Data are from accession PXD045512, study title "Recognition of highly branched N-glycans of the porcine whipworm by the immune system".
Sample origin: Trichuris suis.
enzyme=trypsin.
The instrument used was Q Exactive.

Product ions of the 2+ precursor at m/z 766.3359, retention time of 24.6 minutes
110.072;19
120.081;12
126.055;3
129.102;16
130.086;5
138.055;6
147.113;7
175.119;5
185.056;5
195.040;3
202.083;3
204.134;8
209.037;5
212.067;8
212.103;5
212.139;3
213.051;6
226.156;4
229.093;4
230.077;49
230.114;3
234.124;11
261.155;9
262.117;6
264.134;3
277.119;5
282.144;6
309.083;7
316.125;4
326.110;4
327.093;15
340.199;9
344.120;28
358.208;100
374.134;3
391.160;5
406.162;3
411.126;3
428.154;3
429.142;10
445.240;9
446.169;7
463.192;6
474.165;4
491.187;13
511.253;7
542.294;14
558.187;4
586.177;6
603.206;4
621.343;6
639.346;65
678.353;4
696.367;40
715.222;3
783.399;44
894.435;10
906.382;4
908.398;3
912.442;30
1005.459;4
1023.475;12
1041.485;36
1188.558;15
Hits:
* DNNFEESGPPSPGGK, confident, 99%
PTMs: none
Share of listed intensity explained: 83%
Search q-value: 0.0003
From protein: Uncharacterized protein (M513_06715, A0A085NKC8)
Residues: 304-318
Observed mass: 1530.657 Da
Fragment assignments: 120.081 imm. F | 129.102 y1-H2O | 130.086 y1-NH3 | 147.113 y1 | 202.083 a2 | 204.134 y2 | 212.067 b2-H2O | 212.103 internal-PGG | 213.051 b2-NH3 | 229.093 internal-NN | 230.077 b2 | 234.124 internal-NF-CO | 261.155 y3 | 262.117 internal-NF | 264.134 internal-PPS-H2O | 277.119 internal-FE | 282.144 internal-PPS | 316.125 a3 | 326.110 b3-H2O | 327.093 b3-NH3 | 340.199 y4-H2O | 344.120 b3 | 358.208 y4 | 391.160 internal-NFE | 406.162 internal-FEE | 445.240 y5 | 463.192 a4 | 474.165 b4-NH3 | 491.187 b4 | 542.294 y6 | 603.206 b5-NH3 | 639.346 y7 | 678.353 y8-H2O | 696.367 y8 | 783.399 y9 | 894.435 y10-H2O | 912.442 y10 | 1023.475 y11-H2O | 1041.485 y11 | 1188.558 y12